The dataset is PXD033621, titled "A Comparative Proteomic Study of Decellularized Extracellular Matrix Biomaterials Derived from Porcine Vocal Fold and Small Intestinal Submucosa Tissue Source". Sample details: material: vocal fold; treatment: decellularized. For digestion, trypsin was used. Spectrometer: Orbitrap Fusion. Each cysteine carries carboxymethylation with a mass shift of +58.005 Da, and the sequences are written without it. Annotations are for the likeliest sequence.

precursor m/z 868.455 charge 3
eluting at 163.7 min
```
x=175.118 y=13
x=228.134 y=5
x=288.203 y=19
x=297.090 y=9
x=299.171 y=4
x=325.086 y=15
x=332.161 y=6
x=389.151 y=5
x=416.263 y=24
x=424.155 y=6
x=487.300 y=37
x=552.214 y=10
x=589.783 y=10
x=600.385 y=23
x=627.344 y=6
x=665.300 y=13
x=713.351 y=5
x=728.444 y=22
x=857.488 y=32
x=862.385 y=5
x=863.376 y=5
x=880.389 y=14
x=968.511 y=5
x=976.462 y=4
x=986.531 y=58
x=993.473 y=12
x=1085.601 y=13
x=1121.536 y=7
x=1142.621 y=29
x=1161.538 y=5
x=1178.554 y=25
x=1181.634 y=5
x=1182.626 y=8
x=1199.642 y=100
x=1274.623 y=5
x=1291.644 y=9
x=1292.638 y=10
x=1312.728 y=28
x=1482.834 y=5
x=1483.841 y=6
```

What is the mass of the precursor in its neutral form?
2602.343 Da [(m/z − 1.00728) × 3].

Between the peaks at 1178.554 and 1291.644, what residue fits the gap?
The difference is 113.090, which corresponds to leucine or isoleucine (L/I), residue mass 113.084.

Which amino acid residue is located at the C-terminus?
Arginine, R.

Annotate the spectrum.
{"y11": 1199.642, "y8": 986.531, "y4": 487.300, "y7": 857.488, "y10": 1142.621, "y12": 1312.728, "b10": 1178.554, "y3": 416.263, "y5": 600.385, "y6": 728.444, "y2": 288.203, "b2": 325.086, "b7": 880.389, "y1": 175.118, "b5": 665.300, "y9": 1085.601, "b8": 993.473, "b11 M+1": 1292.638, "b4": 552.214, "b11": 1291.644, "a2": 297.090, "y11-17": 1182.626, "b9": 1121.536, "y14 M+1": 1483.841, "b3": 424.155, "b10-17": 1161.538, "b7-18": 862.385, "internal CVQ": 389.151, "y8-18": 968.511, "y11-18": 1181.634, "y14": 1482.834, "internal VQ": 228.134, "b11-17": 1274.623, "internal IQG": 299.171}

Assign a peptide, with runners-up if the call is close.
{"YCVQLSQIQGLIGGVEEQLAQLR": 0.99}

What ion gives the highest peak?
At m/z 1199.642: y11, corresponding to the last 11 residues (GGVEEQLAQLR), charge 1+.

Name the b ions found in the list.
b2, b3, b4, b5, b7, b8, b9, b10 and b11.

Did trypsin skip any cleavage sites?
There are none.

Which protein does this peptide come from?
Keratin, type I cytoskeletal 17 (A0A8D1J6T2), residues 398 to 420 (not unique: other genes encoding it, 4).